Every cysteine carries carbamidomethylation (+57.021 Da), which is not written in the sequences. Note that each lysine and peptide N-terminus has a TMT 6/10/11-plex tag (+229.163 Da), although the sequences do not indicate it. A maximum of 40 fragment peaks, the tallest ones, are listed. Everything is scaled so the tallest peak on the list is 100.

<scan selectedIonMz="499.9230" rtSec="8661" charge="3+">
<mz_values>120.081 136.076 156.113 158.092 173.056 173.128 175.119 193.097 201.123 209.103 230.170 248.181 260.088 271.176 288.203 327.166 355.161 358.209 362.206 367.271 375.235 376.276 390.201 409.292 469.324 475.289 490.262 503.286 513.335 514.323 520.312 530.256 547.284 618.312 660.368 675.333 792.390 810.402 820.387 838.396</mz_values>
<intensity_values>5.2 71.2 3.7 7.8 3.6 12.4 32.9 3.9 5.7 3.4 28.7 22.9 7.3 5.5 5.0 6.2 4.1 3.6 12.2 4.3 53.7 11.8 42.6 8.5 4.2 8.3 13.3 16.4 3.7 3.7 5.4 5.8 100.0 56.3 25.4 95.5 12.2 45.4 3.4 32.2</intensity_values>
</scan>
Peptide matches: {"CLDGYIGDSIR": "99%"}
Molecular formula: C61[13C]4H105N16[15N]O21S; Theoretical neutral mass: 1496.7496 Da; Precursor mass error: -1.6 ppm; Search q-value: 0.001; From protein: Laminin subunit alpha-4 (LAMA4, Q16363); Protein's organism: Homo sapiens; Precursor neutral mass: 1496.747 Da
Peak annotations:
136.076 → imm. Y
158.092 → y1-NH3
173.056 → DG internal
173.128 → SI-CO internal
175.119 → y1
201.123 → SI internal
230.170 → tag ion
260.088 → GDS internal
271.176 → y2-NH3
288.203 → y2
358.209 → y3-NH3
362.206 → a1
375.235 → y3
390.201 → b1
475.289 → a2
490.262 → y4
503.286 → b2
530.256 → y5-NH3
547.284 → y5
618.312 → b3
660.368 → y6
675.333 → b4
810.402 → a5
820.387 → b5-H2O
838.396 → b5

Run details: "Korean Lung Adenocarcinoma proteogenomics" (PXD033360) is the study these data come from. In terms of species, the sample is from Homo sapiens. Sample conditions: material: lung tissue; clinical group: never-smoker lung adenocarcinoma without EGFR or ALK alteration; extract: tryptic peptides, high-pH reversed-phase fraction, global proteome; fraction: 11. The digestion used trypsin. Spectra were recorded on Q Exactive using HCD fragmentation.